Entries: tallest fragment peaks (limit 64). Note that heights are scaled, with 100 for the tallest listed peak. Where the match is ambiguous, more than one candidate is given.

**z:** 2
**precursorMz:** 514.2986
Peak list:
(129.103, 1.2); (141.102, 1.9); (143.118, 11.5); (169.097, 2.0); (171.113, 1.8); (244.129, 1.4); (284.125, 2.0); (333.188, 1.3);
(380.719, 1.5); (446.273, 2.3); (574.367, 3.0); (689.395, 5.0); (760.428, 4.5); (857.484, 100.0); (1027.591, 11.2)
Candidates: {"GIPADKISAR": "secure"}
Formula: C44H78N14O14; Precursor mass error: +0.4 ppm; From protein: Outer membrane protein A (ompA, P0A911); Protein positions: 289-298; Neutral mass: 1026.583 Da; Order not fixed by the main ion series: G1-I2, S8-R10
Assignments:
333.188  y3
446.273  y4
574.367  y5
689.395  y6
760.428  y7
380.719  y7^2
857.484  y8
171.113  b2
143.118  a2
1027.591  parent
141.102  internal PA-CO
169.097  internal PA
244.129  internal DK
284.125  internal PAD

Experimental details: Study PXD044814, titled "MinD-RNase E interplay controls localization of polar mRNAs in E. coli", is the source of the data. The sample originates from Escherichia coli. Sample details: strain: chi1488 (minicell-producing); material: minicells (cell poles); extract: anti-GFP pull-down of MS2-GFP-bound RNA, on-bead tryptic digest. The proteins had been digested by trypsin. These spectra were measured on Q Exactive Plus. Note that fragments of known charge are reported as if singly charged.